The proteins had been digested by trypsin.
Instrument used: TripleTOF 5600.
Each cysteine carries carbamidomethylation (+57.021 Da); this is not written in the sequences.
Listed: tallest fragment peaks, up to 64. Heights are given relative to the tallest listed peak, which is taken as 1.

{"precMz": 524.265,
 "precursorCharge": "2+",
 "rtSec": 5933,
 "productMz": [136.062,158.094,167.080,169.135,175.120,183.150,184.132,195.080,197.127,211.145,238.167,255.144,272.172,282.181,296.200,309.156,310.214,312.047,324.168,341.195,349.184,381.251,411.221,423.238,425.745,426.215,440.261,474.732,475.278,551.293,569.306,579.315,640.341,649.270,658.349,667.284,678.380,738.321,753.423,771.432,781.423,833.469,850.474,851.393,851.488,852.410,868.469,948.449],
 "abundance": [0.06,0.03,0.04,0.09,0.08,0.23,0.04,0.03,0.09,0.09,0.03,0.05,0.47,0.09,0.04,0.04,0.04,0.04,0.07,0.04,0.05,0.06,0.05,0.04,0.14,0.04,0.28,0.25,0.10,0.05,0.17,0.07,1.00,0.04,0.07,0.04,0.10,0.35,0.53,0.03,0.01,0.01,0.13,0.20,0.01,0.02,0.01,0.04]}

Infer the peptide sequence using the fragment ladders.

For precursor m/z 524.265 and charge 2+: neutral mass 1046.515 Da.

From the C-terminus, the y series, with water plus one proton (19.018) as its origin:
y1 175.120: +156.102 = R
y2 272.172: +97.052 = P
y? 667.284: +395.112 = a stretch that the mass alone does not identify
y? 738.321: +71.037 = A
y? 948.449: +210.128 = a mass that would fit L/I + P
Last y -> MH+ (whole peptide): 99.07 = V

Starting from a proton (1.007), the b series reads from the N-terminus:
b2 197.127: +196.120 = a mass that would fit P + V
b3 310.214: +113.087 = L/I
b4 381.251: +71.037 = A

Across the two ladders, b 197.127 to the complement of y 948.449: 97.05 = P

Partial sequence: VPLA{395.112}PR. L = Leu or Ile.

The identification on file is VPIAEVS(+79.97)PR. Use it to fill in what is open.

395.112 Da is EVS(+79.97), whose residues add up to 395.109.
The peptide's calculated mass is 1046.516 Da.

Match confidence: confident, 99%
Assigned peaks:
640.341: y6-H3PO4
753.423: y7-H3PO4
272.172: y2
738.321: y6
440.261: y4-H3PO4
474.732: y8^2
183.150: int(PI-CO)
569.306: y5-H3PO4
425.745: y8-H3PO4^2
850.474: y8-H3PO4
475.278: parent-H3PO4^2
678.380: b7-H3PO4
169.135: a2
197.127: b2
211.145: int(PI)
282.181: int(PIA)
175.120: y1
381.251: b4
255.144: y2-NH3
341.195: y3-H3PO4
310.214: b3
649.270: y5-H2O
667.284: y5
948.449: y8
158.094: y1-NH3